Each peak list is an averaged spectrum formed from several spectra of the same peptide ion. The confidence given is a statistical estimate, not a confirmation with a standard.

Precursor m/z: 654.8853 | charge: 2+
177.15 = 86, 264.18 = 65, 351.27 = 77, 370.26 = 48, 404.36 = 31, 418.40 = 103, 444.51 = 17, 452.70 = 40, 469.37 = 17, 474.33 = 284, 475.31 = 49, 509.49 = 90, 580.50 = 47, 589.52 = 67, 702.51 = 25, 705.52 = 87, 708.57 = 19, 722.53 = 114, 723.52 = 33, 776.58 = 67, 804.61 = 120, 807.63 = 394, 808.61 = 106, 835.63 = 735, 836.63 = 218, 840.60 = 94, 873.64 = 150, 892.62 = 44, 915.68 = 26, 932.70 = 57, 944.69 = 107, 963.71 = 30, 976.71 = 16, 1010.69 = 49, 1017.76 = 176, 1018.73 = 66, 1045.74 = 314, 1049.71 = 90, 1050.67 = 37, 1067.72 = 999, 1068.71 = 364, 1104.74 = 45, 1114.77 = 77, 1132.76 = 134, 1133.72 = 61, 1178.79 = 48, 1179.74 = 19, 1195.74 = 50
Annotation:
m/z 177.15: y2+
m/z 264.18: y3+
m/z 370.26: b4+
m/z 418.40: b8++
m/z 469.37: b5+
m/z 474.33: y5+
m/z 475.31: y5+ 13C
m/z 589.52: y12-H2O++
m/z 705.52: b7-NH3+
m/z 722.53: b7+
m/z 723.52: b7+ 13C
m/z 807.63: a8+
m/z 835.63: b8+
m/z 836.63: b8+ 13C
m/z 840.60: y8+
m/z 915.68: b9-NH3+
m/z 932.70: b9+
m/z 1010.69: y10+
m/z 1017.76: a10+
m/z 1045.74: b10+
m/z 1049.71: y11-H2O+
m/z 1067.72: y11+
m/z 1068.71: y11+ 13C
m/z 1104.74: a11+
m/z 1114.77: b11-H2O+
m/z 1132.76: b11+
m/z 1133.72: b11+ 13C
m/z 1178.79: y12-NH3+
m/z 1179.74: y12-NH3+ 13C
m/z 1195.74: y12+
First choice: IQGAVRPIPLSAS
Probability: 99%
Modified residues: none; Chemical formula: C58H101N17O17; Calculated monoisotopic mass: 1307.7561 Da; Share of listed intensity explained: 82%

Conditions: Sample source (organism): Zea mays. The technique used to fragment the peptides was HCD. Fragment m/z values are accurate only to about 0.5.